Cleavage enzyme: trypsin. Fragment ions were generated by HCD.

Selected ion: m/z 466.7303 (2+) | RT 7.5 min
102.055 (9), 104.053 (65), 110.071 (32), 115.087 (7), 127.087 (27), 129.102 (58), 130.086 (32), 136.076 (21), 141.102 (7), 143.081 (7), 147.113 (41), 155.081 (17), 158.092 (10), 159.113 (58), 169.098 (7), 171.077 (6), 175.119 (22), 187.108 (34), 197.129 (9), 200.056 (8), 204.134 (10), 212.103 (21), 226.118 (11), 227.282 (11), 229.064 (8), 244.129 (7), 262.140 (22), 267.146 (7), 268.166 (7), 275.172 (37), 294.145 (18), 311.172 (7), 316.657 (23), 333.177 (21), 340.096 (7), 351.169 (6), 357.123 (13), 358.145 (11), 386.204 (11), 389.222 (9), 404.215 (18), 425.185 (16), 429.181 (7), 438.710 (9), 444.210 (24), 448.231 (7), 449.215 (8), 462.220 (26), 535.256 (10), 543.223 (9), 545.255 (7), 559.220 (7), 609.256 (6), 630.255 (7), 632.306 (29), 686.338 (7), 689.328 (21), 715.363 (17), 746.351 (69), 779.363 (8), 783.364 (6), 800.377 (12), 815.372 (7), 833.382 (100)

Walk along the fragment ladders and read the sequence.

From precursor m/z 466.7303 and charge 2+, the neutral mass comes to 931.446 Da.

y series, reading in from the C-terminus, initial value water plus a proton (19.018):
y1 147.113: +128.095 = K
y2 204.134: +57.021 = G
y3 275.172: +71.038 = A
y4 404.215: +129.043 = E
y5 535.256: +131.041 = M
y6 632.306: +97.050 = P
y7 689.328: +57.022 = G
y8 746.351: +57.023 = G
y9 833.382: +87.031 = S
Step from the final y ion to the whole peptide (MH+): 99.07 = V

b series (read from the N-terminus; start 1.007, a proton):
b2 187.108: +186.101 = possibly S + V (order not shown)
b3 244.129: +57.021 = G

The peptide VSGGPMEAGK is the match, with a theoretical mass of 931.443 Da.

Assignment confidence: confident, 99%
Annotation: {"y9": 833.382, "y8": 746.351, "imm. M": 104.053, "y1-18": 129.102, "a2": 159.113, "y1": 147.113, "y3": 275.172, "b2": 187.108, "y1-17": 130.086, "y6": 632.306, "int(GP-28)": 127.087, "y6(2+)": 316.657, "y7": 689.328, "int(GGP)": 212.103, "y4": 404.215, "int(GP)": 155.081, "int(PME)": 358.145, "y4-18": 386.204, "b3-18": 226.118, "y5": 535.256, "y2": 204.134, "imm. E": 102.055, "b2-18": 169.098, "b3": 244.129, "y9-18": 815.372, "int(PMEA)": 429.181}